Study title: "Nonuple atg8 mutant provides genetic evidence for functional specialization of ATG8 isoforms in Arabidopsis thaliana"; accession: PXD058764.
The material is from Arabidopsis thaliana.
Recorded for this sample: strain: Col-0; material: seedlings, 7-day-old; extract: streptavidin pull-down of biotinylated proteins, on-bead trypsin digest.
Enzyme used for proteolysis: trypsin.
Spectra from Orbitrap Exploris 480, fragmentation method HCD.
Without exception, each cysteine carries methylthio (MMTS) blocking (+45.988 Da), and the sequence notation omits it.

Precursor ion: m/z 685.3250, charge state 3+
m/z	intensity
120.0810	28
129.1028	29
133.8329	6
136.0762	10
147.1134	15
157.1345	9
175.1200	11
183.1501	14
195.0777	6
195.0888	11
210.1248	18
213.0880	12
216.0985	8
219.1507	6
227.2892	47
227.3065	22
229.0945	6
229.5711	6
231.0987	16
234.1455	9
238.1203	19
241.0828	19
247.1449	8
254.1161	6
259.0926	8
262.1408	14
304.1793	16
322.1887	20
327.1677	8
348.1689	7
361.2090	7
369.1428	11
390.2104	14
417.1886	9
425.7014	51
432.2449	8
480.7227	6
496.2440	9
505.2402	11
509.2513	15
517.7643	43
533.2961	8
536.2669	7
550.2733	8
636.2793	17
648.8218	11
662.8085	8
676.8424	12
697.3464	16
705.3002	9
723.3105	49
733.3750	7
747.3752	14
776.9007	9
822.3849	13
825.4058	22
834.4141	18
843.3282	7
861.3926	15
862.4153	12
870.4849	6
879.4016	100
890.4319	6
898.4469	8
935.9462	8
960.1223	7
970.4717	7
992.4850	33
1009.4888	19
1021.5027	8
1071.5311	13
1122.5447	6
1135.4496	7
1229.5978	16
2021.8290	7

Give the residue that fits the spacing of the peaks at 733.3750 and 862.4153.
The step is 129.0403; glutamate (E) has residue mass 129.0426 and matches it.

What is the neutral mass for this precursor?
The calculation (m/z − 1.00728) × 3 returns 2052.953 Da.

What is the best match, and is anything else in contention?
EEQDSLNTKFEEATAVDK
How sure: 0.99

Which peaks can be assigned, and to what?
immonium F 120.0810; y1-H2O 129.1028; y1 147.1134; a2 231.0987; b2-H2O 241.0828; b2 259.0926; y2 262.1408; y3 361.2090; b3-H2O 369.1428; y4 432.2449; y9-H2O^2+ 496.2440; y5 533.2961; y12^2+ 676.8424; y7 733.3750; y14^2+ 776.9007; y15-H2O^2+ 825.4058; y15^2+ 834.4141; y8 862.4153; y16^2+ 898.4469; y9 1009.4888

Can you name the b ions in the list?
b2.

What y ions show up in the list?
y1, y2, y3, y4, y5, y7, y8, y9, y12, y14, y15 and y16.

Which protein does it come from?
Calcium-binding EF hand family protein (AN1_LOCUS2300, A0A654ECX6), residues 589 to 606; it is shared, with other genes numbering 3.

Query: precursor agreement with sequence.
Calculation gives m/z 685.3235, hence an error of +2.1 ppm.